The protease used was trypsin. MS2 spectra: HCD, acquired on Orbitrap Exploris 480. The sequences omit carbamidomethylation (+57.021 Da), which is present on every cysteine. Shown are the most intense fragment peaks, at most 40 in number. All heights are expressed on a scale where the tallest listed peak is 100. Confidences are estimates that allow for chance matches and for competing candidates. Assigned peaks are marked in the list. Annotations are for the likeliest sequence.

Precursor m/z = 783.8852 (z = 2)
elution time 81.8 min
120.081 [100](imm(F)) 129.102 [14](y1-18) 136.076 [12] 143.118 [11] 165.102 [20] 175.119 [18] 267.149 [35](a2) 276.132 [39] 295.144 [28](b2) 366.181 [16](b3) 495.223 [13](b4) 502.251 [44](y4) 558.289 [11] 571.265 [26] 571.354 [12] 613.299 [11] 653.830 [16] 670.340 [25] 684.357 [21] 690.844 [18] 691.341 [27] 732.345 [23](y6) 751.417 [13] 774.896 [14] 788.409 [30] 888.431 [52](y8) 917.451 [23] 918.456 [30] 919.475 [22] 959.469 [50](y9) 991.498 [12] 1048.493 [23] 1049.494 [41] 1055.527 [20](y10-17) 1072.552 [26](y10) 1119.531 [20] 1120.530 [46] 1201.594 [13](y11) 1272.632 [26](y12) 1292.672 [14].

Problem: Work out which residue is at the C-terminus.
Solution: K, that is, lysine.

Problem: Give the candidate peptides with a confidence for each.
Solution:
  FFAELAGVTEPEEK - near certain